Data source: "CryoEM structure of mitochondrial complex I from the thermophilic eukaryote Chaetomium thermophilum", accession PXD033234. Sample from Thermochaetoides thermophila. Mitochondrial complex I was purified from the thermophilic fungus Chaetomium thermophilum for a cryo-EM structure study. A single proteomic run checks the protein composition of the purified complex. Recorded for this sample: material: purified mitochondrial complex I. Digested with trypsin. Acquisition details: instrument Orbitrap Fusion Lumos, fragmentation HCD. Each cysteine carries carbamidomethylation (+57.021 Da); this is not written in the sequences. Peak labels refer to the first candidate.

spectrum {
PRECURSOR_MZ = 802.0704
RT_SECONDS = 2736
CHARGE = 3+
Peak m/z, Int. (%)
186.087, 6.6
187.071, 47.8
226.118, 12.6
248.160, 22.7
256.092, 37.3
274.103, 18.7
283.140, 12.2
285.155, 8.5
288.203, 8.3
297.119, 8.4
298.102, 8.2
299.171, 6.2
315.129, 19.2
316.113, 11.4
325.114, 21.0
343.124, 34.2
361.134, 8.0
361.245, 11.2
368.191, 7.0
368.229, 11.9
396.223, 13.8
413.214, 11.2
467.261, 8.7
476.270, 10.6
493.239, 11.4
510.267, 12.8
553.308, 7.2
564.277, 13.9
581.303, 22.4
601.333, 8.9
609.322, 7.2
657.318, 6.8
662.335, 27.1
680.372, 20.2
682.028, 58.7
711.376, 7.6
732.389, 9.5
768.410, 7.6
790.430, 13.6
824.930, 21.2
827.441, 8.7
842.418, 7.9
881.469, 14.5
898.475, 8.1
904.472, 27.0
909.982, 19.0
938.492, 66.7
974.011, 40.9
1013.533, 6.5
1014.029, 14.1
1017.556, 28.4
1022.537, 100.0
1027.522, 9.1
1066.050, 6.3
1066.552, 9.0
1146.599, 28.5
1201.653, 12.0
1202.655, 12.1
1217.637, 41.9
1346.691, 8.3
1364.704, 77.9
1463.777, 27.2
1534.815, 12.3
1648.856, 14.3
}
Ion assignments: [(186.087, "int NA"), (187.071, "b2"), (226.118, "int PAG"), (248.160, "y2"), (256.092, "b3-H2O"), (274.103, "b3"), (283.140, "int PAGG"), (285.155, "int GLN"), (299.171, "int LNA"), (343.124, "b4-H2O"), (361.134, "b4"), (361.245, "y3"), (396.223, "int PAGGL"), (476.270, "y4"), (510.267, "int PAGGLN"), (609.322, "y11++"), (662.335, "y6"), (732.389, "y13++"), (790.430, "y7"), (824.930, "y15++"), (881.469, "y16++"), (904.472, "y8"), (909.982, "y17++"), (938.492, "y18++"), (974.011, "y19++"), (1013.533, "y20-H2O++"), (1014.029, "y20-NH3++"), (1017.556, "y9"), (1022.537, "y20++"), (1066.050, "y21++"), (1066.552, "y21++ isotope"), (1146.599, "y10"), (1217.637, "y11"), (1346.691, "y12-H2O"), (1364.704, "y12"), (1463.777, "y13"), (1534.815, "y14"), (1648.856, "y15")]
Candidate: ADSSPAGGLNAVFAEINKGEDITK
Match confidence: 0.99
Lower-ranked matches: none in contention
PTMs: none | Chemical formula: C103H166N28O38 | Calculated mass: 2403.1918 Da | Cleavages seen: 20 of 23 | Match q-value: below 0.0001 | From protein: Adenylyl cyclase-associated protein (CTHT_0034130, G0S645) | Residues: 303-326 | Protein's organism: Chaetomium thermophilum | Precursor neutral mass: 2403.189 Da | Order not shown by the fragments: A1-D2, G19-E20, T23-K24